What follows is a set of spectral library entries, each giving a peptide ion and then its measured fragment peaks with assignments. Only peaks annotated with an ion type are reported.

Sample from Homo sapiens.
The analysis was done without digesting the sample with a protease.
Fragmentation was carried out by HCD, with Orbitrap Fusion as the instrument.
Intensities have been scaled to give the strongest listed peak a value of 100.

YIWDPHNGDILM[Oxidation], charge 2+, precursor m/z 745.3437
110.071 22 imm. H
136.076 100 imm. Y
159.092 34 imm. W
166.053 88 y1
207.124 8 internal PH-CO
215.139 13 y2-CH4SO
235.119 36 internal PH
249.160 100 a2
252.110 7 internal HN
277.155 33 b2
279.138 39 y2
287.098 7 internal NGD
349.162 7 internal PHN
424.159 17 internal HNGD
463.234 10 b3
521.211 40 internal PHNGD
578.262 18 b4
607.271 30 y10²⁺
634.294 17 internal PHNGDI
736.338 5 precursor-H2O²⁺
736.839 7 precursor-H2O²⁺ iso1
815.372 7 y7
848.424 15 y8-CH4SO
912.424 63 y8
1027.451 18 y9
1098.465 13 b9
1099.466 16 b9 iso1
1211.547 20 b10
1212.549 27 b10 iso1
1213.533 43 y10
1324.632 27 b11
1325.631 30 b11 iso1
Confidence: very strong, 99%